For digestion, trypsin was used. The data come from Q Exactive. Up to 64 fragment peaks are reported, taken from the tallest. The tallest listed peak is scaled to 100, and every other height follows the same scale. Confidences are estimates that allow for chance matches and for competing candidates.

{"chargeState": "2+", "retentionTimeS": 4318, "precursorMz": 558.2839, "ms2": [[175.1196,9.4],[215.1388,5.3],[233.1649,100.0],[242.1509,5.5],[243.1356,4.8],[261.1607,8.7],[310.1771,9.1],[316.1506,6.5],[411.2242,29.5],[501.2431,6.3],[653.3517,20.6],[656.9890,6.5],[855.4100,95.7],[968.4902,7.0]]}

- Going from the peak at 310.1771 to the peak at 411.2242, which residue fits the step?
  The separation is 101.0471, consistent with threonine (T) at residue mass 101.0477.

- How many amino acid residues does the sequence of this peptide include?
  9 residues.

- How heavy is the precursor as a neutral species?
  Evaluating 2 × (m/z − 1.00728) gives 1114.553 Da.

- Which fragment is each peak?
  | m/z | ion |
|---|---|
| 310.1771 | y2 +YK |
| 411.2242 | y3 +T |
| 653.3517 | y5 +LE |
| 855.4100 | y7 +SD |
| 968.4902 | y8 +L |
| 261.1607 | b2 +FL |
| 233.1649 | a2 |
| 215.1388 | int LE-CO |
| 243.1356 | int LE |
| 316.1506 | int LSD |

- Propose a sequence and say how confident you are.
  FLSDLETYK (confident)

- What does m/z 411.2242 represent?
  It is y3 at m/z 411.2242: the last 3 residues (TYK), charge 1+.

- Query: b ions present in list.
  b2.

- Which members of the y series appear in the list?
  y2, y3, y5, y7 and y8.

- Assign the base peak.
  The ion at m/z 233.1649 is a2, corresponding to the first 2 residues (FL), charge 1+, minus CO.